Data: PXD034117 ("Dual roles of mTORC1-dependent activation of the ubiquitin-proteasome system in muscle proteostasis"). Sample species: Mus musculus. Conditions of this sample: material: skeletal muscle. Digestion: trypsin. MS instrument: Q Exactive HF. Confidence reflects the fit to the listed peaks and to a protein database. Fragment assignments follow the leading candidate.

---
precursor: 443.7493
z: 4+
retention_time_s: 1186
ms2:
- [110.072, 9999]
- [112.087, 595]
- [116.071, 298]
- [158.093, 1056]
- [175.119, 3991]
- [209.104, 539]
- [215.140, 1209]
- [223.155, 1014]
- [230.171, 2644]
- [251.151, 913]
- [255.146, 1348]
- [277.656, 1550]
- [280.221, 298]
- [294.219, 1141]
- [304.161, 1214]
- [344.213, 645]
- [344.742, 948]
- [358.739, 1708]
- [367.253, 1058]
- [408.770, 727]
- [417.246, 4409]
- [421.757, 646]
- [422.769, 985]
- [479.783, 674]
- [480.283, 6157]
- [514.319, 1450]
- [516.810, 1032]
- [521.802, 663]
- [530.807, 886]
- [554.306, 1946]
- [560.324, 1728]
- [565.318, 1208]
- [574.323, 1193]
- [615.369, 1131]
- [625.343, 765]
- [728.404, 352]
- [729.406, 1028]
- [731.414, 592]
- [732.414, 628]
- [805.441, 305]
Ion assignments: 110.072: immonium H, 112.087: immonium R-NH3, 158.093: y1-NH3, 175.119: y1, 209.104: internal AH, 223.155: internal HL-CO, 230.171: whole tag, 251.151: internal HL, 277.656: y4 2+, 294.219: b1 2+, 304.161: y2, 358.739: b2 2+, 417.246: y3, 422.769: b3 2+, 480.283: b4 2+, 521.802: b5-H2O 2+, 530.807: b5 2+, 554.306: y4, 565.318: b6-H2O 2+, 574.323: b6 2+, 625.343: y5
Peptide: [+229.1629]-K[+229.1629]EQDTSAHLER (99%)
Elemental formula: C69[13C]8H128N20[15N]2O25
Monoisotopic mass: 1770.9630 Da
Error: +2.9 ppm
Intensity explained: 73%
Cleavages seen: 10 of 10
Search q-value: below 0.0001
Neutral mass: 1770.968 Da